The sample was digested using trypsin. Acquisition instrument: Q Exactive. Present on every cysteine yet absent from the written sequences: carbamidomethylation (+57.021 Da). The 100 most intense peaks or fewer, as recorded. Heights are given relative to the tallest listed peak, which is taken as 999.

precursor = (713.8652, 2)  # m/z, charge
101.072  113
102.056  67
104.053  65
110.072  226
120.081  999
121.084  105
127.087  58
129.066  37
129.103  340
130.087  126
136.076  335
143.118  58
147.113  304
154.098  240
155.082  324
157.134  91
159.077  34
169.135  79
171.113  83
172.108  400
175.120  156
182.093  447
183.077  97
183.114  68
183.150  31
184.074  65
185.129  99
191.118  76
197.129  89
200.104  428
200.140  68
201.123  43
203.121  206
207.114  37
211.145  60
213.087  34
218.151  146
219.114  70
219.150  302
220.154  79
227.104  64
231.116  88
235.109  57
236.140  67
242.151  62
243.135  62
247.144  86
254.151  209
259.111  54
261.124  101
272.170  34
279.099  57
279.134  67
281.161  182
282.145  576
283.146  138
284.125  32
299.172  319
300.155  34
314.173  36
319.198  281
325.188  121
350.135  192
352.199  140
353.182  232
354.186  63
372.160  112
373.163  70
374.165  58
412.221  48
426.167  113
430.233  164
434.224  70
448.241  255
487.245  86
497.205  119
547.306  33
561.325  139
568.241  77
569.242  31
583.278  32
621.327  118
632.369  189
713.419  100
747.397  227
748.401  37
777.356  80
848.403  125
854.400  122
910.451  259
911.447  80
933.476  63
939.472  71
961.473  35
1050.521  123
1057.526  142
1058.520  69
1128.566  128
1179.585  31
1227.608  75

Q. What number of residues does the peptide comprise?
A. It contains 13 residues.

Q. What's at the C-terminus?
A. Lysine, K.

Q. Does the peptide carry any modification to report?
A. No modifications to list.

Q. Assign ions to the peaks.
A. 147.113 = y1 +K, 218.151 = y2 +A, 319.198 = y3 +T, 448.241 = y4 +E, 561.325 = y5 +I, 632.369 = y6 +A, 747.397 = y7 +D, 910.451 = y8 +Y, 1057.526 = y9 +F, 1128.566 = y10 +A, 1227.608 = y11 +V, 200.104 = b2 +QA, 299.172 = b3 +V, 129.103 = y1-H2O, 130.087 = y1-NH3, 200.140 = y2-H2O, 201.123 = y2-NH3, 430.233 = y4-H2O, 182.093 = b2-H2O, 183.077 = b2-NH3, 281.161 = b3-H2O, 282.145 = b3-NH3, 352.199 = b4-H2O, 353.182 = b4-NH3, 777.356 = b7-H2O, 848.403 = b8-H2O, 961.473 = b9-H2O, 101.072 = a1, 172.108 = a2, 143.118 = int. AV-CO, 157.134 = int. AI-CO, 171.113 = int. AV, 185.129 = int. AI, 191.118 = int. AF-CO, 219.114 = int. AF, 242.151 = int. AVA, 243.135 = int. IE, 279.099 = int. YD, 300.155 = int. DAI, 314.173 = int. AIE, 350.135 = int. YDA, 426.167 = int. FYD, 497.205 = int. AFYD, 102.056 = immonium E, 120.081 = immonium F, 136.076 = immonium Y, 121.084 = immonium F 13C, 283.146 = b3-NH3 13C, 354.186 = b4-NH3 13C, 748.401 = y7 13C, 911.447 = y8 13C, 1058.520 = y9 13C

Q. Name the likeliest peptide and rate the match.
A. {"QAVAFYDAIETAK": "high"}

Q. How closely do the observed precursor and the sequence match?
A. Error in ppm: +1.3 (calculated m/z 713.8643).

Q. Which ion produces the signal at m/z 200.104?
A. m/z: 200.104 | Ion: b2 | Description: the first 2 residues (QA), charge 1+

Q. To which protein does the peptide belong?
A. Cystathionine gamma-synthase (met-7, P38675), residues 543 to 555.

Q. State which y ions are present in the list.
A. y1, y2, y3, y4, y5, y6, y7, y8, y9, y10 and y11.